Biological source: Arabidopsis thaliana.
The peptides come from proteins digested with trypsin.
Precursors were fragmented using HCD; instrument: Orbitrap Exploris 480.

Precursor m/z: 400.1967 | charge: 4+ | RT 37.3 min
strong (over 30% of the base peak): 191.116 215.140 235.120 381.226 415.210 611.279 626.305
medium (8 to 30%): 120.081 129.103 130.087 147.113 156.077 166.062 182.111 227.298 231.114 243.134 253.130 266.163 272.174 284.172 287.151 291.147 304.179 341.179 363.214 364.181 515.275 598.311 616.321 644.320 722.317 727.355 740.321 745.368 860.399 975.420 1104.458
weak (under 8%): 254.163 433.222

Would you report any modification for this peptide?
No reportable modification.

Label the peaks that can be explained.
m/z 381.226: y3
m/z 191.116: y3++
m/z 235.120: int. PH
m/z 215.140: a2
m/z 415.210: int. EFR-H2O
m/z 611.279: y5
m/z 129.103: y1-H2O
m/z 284.172: y2
m/z 120.081: imm. F
m/z 130.087: y1-NH3
m/z 147.113: y1
m/z 515.275: int. FRPN
m/z 363.214: y3-H2O
m/z 243.134: b2
m/z 740.321: y6
m/z 266.163: y2-H2O
m/z 722.317: y6-H2O
m/z 304.179: int. FR
m/z 254.163: int. RP
m/z 433.222: int. EFR

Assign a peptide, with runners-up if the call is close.
1. IEFRPNTEDDPHK [high]

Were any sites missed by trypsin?
No, none.